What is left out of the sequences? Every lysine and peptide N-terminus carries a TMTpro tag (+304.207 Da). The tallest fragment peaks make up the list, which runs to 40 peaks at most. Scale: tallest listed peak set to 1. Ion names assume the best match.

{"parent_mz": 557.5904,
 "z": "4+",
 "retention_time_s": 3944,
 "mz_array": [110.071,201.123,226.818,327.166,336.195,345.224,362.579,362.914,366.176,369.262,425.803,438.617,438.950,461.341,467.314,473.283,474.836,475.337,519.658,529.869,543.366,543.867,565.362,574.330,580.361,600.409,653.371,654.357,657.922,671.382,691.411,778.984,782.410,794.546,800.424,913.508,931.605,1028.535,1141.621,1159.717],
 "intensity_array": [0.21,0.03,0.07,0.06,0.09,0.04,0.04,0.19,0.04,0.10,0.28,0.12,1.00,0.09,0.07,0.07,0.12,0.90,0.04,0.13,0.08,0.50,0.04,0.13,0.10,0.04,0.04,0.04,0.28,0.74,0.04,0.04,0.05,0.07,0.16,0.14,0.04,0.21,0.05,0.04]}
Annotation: 110.071 imm H, 327.166 PTQ internal, 336.195 y6++, 345.224 y3, 362.914 b4+++, 366.176 HID internal, 369.262 b1++, 425.803 b2++, 438.950 b6+++, 473.283 y4, 475.337 b3++, 519.658 b8+++, 543.867 b4++, 574.330 y5, 600.409 b5++, 653.371 y6-H2O, 654.357 y6-NH3, 657.922 b6++, 671.382 y6, 778.984 b8++, 782.410 y7-H2O, 800.424 y7, 913.508 y8, 1028.535 y9, 1141.621 y10
Match: KIVHIDIEPTQIGR
Conf.: high
Modified residues: only the fixed ones
Elemental formula: C88[13C]14H173N23[15N]4O27
Precursor error: -0.9 ppm
Matched intensity: 84%
Precursor neutral mass: 2226.332 Da

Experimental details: Proteins were cut into peptides with trypsin. Spectra from Orbitrap Fusion Lumos.